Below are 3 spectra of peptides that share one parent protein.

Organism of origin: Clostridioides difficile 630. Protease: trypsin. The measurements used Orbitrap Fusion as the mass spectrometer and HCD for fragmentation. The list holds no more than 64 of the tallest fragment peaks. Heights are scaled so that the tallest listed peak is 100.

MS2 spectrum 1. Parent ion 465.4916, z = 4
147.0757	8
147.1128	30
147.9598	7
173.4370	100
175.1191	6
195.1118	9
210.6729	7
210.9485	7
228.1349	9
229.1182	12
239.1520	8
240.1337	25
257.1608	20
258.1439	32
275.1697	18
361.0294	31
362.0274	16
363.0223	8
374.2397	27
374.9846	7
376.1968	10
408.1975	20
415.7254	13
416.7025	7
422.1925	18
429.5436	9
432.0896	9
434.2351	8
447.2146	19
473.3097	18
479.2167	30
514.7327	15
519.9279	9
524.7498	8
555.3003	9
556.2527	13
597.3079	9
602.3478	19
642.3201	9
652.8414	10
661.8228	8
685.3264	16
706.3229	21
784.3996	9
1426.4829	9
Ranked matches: {"M[Oxidation]DRLSSHNATKEVVQK": "99%"}
Ion assignments:
147.11  y1
257.16  y2-H2O
258.14  y2-NH3
275.17  y2
374.24  y3
422.19  b7++
473.31  y4
479.22  b8++
514.73  b9++
556.25  b10-H2O++
602.35  y5
642.32  b6-CH4SO
706.32  b6

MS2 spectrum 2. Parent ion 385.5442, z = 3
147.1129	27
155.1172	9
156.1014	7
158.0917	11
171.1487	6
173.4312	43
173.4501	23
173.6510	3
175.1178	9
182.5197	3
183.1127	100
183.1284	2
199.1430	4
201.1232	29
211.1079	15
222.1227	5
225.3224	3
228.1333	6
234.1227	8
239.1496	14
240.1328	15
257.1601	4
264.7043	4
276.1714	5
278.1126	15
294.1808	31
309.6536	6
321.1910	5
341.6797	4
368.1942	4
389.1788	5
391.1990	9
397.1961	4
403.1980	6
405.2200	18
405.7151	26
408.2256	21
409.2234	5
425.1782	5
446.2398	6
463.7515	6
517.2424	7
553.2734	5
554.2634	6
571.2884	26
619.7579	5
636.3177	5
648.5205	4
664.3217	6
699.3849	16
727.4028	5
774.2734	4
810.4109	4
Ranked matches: {"EVVQKYNFK": "99%"}
Ion assignments:
147.11  y1
201.12  a2
211.11  b2-H2O
276.17  y2-H2O
294.18  y2
341.68  y5-NH3++
391.20  y3-NH3
405.72  y6-NH3++
408.23  y3
463.75  y7++
553.27  y4-H2O
554.26  y4-NH3
571.29  y4
699.38  y5
810.41  y6-NH3

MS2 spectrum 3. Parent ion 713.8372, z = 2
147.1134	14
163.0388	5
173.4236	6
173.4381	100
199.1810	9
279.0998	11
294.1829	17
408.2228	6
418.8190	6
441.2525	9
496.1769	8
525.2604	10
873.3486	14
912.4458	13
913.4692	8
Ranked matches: {"YDVHNEDIFFK": "99%"}
Ion assignments:
147.11  y1
279.10  b2
294.18  y2
441.25  y3
525.26  y8++
873.35  b7
912.45  y7

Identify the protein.
Ribosomal RNA small subunit methyltransferase A (rsmA, Q181C1).

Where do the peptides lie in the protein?
MDRLSSHNATKEVVQK (1-16), EVVQKYNFK (12-20), YDVHNEDIFFK (214-224).

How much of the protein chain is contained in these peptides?
31/289 residues (11%).